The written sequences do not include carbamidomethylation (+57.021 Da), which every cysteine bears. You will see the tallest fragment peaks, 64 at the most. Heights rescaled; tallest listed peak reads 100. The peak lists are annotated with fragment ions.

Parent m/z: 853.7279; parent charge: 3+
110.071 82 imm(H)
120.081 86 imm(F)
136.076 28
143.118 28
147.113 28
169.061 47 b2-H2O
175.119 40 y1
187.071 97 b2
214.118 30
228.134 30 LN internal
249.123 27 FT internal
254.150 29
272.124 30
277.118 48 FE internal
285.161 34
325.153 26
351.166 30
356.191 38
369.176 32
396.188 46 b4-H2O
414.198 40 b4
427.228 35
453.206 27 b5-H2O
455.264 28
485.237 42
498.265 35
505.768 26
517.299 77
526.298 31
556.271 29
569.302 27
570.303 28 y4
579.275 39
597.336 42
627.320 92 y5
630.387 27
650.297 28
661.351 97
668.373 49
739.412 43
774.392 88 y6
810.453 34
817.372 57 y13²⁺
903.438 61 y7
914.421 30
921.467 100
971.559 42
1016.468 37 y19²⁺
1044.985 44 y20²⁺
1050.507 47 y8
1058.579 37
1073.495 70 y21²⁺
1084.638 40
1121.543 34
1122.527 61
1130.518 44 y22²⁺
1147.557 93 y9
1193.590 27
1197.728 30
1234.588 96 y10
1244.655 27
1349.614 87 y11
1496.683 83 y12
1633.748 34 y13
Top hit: EGLNGGGGGGGIHFDSPFEFGFTFR
Reliability: almost certain
Modified residues: none | Elemental formula: C117H159N31O35 | Theoretical neutral mass: 2558.1615 Da | Error: +0.2 ppm | Explained intensity: 51% | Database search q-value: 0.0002 | Source protein: DnaJ homolog subfamily B member 6 (Dnajb6, O54946) | Residues: 71-95 | Protein's organism: Mus musculus | Observed mass: 2558.162 Da
Probably mixed in: EAAAAAAAAVAAAAAAAAAAEPYPASGTTK/3 at m/z 853.10, with y1 147.113, b3 272.124, b6 485.237, b7 556.271, y7 661.351, y9 921.467, y11 1121.543

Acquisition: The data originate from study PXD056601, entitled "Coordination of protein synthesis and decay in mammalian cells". Species of origin: Mus musculus. Cleaved with trypsin. MS/MS on Orbitrap Exploris 480, fragmentation by HCD.